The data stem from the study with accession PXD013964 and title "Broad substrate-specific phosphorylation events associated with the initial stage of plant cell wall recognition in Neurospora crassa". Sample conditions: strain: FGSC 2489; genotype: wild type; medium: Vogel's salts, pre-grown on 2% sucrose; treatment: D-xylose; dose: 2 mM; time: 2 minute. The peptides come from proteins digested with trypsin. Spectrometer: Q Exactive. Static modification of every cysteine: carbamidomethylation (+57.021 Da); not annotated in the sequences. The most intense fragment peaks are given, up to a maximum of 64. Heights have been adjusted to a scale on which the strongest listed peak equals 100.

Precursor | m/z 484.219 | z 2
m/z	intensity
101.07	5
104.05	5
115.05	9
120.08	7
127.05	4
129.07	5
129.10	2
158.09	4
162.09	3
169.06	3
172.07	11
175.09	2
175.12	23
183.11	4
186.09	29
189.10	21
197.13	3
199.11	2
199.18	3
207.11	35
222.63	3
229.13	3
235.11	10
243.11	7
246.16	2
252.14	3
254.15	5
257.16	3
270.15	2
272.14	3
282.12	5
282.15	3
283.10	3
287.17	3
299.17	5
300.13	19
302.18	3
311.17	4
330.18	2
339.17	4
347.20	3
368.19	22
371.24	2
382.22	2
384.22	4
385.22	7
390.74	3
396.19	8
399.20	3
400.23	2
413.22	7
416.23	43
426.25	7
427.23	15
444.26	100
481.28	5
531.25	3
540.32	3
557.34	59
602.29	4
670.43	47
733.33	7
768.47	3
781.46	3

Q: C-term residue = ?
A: Arginine, written R.

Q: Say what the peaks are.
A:
mz,ion
175.12,y1 +R
416.23,y4 +PSG
531.25,y5 +D
602.29,y6 +A
733.33,y7 +M
235.11,b2 +SF
158.09,y1-NH3
399.20,y4-NH3
207.11,a2
104.05,imm(M)
120.08,imm(F)

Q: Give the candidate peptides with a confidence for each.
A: SFMADPSGR [confident]

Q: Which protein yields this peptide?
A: Eukaryotic translation initiation factor 3 subunit B (prt-1, Q7S464), residues 158 to 166.

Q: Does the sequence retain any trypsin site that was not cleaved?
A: None present.

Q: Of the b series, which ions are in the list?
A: b2.